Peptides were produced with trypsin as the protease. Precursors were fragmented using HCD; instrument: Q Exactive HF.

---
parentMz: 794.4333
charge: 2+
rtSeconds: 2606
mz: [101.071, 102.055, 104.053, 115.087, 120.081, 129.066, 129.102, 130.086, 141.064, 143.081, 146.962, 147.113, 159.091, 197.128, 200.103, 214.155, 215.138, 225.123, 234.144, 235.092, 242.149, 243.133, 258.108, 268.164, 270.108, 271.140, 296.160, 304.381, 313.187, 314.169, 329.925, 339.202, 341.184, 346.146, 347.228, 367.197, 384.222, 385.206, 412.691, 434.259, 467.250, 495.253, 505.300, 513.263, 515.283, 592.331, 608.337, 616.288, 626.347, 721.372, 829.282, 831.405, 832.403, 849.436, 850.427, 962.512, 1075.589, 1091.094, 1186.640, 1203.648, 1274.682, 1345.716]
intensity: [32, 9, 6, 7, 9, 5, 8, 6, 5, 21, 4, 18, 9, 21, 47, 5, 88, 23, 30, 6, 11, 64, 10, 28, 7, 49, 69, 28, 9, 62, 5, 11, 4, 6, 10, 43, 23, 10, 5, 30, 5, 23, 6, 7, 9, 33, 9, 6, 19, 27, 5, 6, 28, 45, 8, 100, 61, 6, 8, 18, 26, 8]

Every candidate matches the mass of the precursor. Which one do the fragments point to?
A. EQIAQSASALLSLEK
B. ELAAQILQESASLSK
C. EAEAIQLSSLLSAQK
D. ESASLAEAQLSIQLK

(B)
In terms of matched b and y ions, the counts are 2 for A, 18 for B, 1 for C and 1 for D.

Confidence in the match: very strong, 99%
Fragment assignments:
m/z 962.512: y9
m/z 215.138: a2
m/z 296.160: b3-H2O
m/z 243.133: b2
m/z 314.169: b3
m/z 1075.589: y10
m/z 271.140: int AAQ
m/z 200.103: int AQ
m/z 849.436: y8
m/z 367.197: b4-H2O
m/z 592.331: y6
m/z 101.071: immonium Q
m/z 434.259: y4
m/z 234.144: y2
m/z 832.403: y8-NH3
m/z 721.372: y7
m/z 1274.682: y12
m/z 225.123: b2-H2O
m/z 384.222: int LAAQ
m/z 495.253: b5-H2O
m/z 143.081: int AA
m/z 626.347: b6
m/z 1203.648: y11
m/z 147.113: y1
m/z 242.149: int QI
m/z 347.228: y3
m/z 385.206: b4
m/z 258.108: int QE
m/z 102.055: a1
m/z 608.337: b6-H2O
m/z 313.187: int AQI
m/z 129.102: y1-H2O
m/z 1345.716: y13
m/z 1186.640: y11-NH3
m/z 115.087: int AA-CO
m/z 513.263: b5
m/z 505.300: y5
m/z 831.405: y8-H2O
m/z 130.086: y1-NH3
m/z 214.155: int QI-CO